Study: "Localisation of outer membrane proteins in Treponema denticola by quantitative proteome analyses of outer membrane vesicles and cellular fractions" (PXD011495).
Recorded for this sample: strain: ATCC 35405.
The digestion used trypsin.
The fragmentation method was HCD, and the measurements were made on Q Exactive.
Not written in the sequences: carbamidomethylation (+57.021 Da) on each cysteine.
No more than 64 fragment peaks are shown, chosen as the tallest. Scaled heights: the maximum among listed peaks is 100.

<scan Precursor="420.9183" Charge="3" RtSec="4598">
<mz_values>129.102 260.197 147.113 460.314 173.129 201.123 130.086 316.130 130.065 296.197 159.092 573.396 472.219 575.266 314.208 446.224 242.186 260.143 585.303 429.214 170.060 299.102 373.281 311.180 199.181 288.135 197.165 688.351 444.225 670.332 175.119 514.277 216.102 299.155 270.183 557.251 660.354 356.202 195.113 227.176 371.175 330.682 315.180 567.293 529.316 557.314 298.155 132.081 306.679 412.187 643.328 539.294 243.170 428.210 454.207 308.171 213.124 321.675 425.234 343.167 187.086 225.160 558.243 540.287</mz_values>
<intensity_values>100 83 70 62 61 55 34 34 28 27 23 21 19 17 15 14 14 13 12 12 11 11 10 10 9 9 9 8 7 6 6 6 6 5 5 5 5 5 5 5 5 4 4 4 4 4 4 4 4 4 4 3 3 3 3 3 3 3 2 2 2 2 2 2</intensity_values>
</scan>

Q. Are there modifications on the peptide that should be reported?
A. Negative.

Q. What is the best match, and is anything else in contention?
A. MKWEIISILK 99%

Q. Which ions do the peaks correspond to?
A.
129.102  y1-H2O
130.086  y1-NH3
147.113  y1
159.092  imm W
173.129  int. IS-CO
199.181  int. II-CO
201.123  int. IS
227.176  int. II
242.186  y2-H2O
243.170  y2-NH3
260.143  b2
260.197  y2
288.135  b4²⁺
296.197  int. IIS-H2O
314.208  int. IIS
315.180  int. KW
316.130  int. WE
373.281  y3
428.210  b3-H2O
429.214  int. WEI
444.225  int. KWE
446.224  b3
460.314  y4
557.251  b4-H2O
558.243  b4-NH3
573.396  y5
575.266  b4
660.354  a5
688.351  b5

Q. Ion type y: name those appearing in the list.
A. y1, y2, y3, y4 and y5.

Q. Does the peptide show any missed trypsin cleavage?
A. The missed-cleavage count is 1, with no cut after K2.

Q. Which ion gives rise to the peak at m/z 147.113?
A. The peak at m/z 147.113 comes from y1, that is, the last residue (K), charge 1+.

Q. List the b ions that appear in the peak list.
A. b2, b3, b4 and b5.